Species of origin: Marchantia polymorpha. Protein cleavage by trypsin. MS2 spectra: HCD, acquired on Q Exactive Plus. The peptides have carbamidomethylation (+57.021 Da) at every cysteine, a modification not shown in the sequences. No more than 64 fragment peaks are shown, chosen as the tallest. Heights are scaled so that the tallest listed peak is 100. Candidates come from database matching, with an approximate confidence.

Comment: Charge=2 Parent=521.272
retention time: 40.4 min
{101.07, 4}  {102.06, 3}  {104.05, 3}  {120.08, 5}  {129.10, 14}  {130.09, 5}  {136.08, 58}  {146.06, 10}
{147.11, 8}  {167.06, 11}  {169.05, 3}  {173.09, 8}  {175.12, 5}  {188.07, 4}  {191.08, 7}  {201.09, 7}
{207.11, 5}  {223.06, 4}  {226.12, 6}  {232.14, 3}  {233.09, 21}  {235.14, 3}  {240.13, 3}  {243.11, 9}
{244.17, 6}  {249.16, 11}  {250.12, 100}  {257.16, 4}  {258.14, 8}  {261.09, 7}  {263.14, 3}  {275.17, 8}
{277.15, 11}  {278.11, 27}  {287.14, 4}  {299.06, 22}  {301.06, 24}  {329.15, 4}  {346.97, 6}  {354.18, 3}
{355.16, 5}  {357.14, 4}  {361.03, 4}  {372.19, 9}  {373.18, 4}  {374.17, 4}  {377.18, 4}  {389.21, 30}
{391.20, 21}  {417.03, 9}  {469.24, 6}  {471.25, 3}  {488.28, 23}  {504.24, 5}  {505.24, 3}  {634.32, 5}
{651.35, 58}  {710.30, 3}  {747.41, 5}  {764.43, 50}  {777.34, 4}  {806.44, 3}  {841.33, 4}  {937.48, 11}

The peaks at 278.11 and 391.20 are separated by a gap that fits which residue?
Gap: 113.09 | Match: leucine or isoleucine (L/I) | Residue mass: 113.08

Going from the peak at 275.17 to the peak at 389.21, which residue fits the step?
Spacing 114.04 -> asparagine (N), residue mass 114.04.

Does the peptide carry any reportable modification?
No modification to report.

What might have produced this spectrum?
NYLYVNQK
Confidence in the match: very high

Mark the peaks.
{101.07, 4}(imm Q)  {102.06, 3}(unassigned)  {104.05, 3}(unassigned)  {120.08, 5}(unassigned)  {129.10, 14}(y1-H2O)  {130.09, 5}(y1-NH3)  {136.08, 58}(imm Y)  {146.06, 10}(unassigned)
{147.11, 8}(y1)  {167.06, 11}(unassigned)  {169.05, 3}(unassigned)  {173.09, 8}(unassigned)  {175.12, 5}(unassigned)  {188.07, 4}(unassigned)  {191.08, 7}(unassigned)  {201.09, 7}(unassigned)
{207.11, 5}(unassigned)  {223.06, 4}(unassigned)  {226.12, 6}(unassigned)  {232.14, 3}(unassigned)  {233.09, 21}(unassigned)  {235.14, 3}(internal YV-CO)  {240.13, 3}(unassigned)  {243.11, 9}(internal NQ)
{244.17, 6}(unassigned)  {249.16, 11}(internal YL-CO)  {250.12, 100}(a2)  {257.16, 4}(y2-H2O)  {258.14, 8}(y2-NH3)  {261.09, 7}(b2-NH3)  {263.14, 3}(internal YV)  {275.17, 8}(y2)
{277.15, 11}(internal YL)  {278.11, 27}(b2)  {287.14, 4}(unassigned)  {299.06, 22}(unassigned)  {301.06, 24}(unassigned)  {329.15, 4}(unassigned)  {346.97, 6}(unassigned)  {354.18, 3}(unassigned)
{355.16, 5}(unassigned)  {357.14, 4}(unassigned)  {361.03, 4}(unassigned)  {372.19, 9}(y3-NH3)  {373.18, 4}(b3-H2O)  {374.17, 4}(b3-NH3)  {377.18, 4}(internal YVN)  {389.21, 30}(y3)
{391.20, 21}(b3)  {417.03, 9}(unassigned)  {469.24, 6}(unassigned)  {471.25, 3}(y4-NH3)  {488.28, 23}(y4)  {504.24, 5}(unassigned)  {505.24, 3}(internal YVNQ)  {634.32, 5}(y5-NH3)
{651.35, 58}(y5)  {710.30, 3}(unassigned)  {747.41, 5}(y6-NH3)  {764.43, 50}(y6)  {777.34, 4}(unassigned)  {806.44, 3}(unassigned)  {841.33, 4}(unassigned)  {937.48, 11}(unassigned)

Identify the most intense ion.
m/z 250.12, ion a2, the first 2 residues (NY), charge 1+, minus CO.

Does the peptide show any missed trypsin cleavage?
It has none.

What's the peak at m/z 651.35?
The identity of the m/z 651.35 peak is y5: the last 5 residues (YVNQK), charge 1+.

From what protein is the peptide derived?
Coenzyme F420 hydrogenase/dehydrogenase beta subunit C-terminal domain-containing protein (Mp_7g02790, A0AAF6BVH7), residues 431 to 438; the same sequence is also encoded elsewhere (other genes: 1).